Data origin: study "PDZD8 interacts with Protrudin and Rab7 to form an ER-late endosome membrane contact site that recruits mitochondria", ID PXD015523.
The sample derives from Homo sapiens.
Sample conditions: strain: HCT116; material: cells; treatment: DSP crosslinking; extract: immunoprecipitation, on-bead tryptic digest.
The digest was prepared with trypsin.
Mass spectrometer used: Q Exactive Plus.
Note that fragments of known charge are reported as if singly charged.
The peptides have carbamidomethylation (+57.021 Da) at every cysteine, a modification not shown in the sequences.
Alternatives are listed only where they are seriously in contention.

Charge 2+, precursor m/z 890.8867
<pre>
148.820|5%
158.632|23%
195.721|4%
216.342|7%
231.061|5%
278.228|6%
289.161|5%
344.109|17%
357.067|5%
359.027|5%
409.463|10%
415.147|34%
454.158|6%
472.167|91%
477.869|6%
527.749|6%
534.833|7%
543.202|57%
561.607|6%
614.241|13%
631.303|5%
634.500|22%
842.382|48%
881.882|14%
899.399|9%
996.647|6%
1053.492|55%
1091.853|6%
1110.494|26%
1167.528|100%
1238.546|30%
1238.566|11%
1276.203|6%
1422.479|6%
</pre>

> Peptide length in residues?
Peptide length = 21 residues.

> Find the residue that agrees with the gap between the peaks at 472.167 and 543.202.
Observed 71.035, residue mass 71.037, matched to alanine (A).

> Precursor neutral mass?
1779.759 Da, found by subtracting 1.00728 from the m/z and multiplying the difference by 2.

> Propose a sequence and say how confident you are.
1. [+42.0106]-ADDAGAAGGPGGPGGPGMGNR (confidence 99%)

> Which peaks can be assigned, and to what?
{"289.161": "y2", "631.303": "y6", "842.382": "y9", "899.399": "y10", "1053.492": "y12", "1110.494": "y13", "1167.528": "y14", "1238.566": "y15", "344.109": "b3", "415.147": "b4", "472.167": "b5", "543.202": "b6", "614.241": "b7", "454.158": "b5-H2O", "881.882": "parent-H2O++", "231.061": "internal DD"}

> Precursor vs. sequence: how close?
The expected m/z is 890.8870, making the error -0.3 ppm.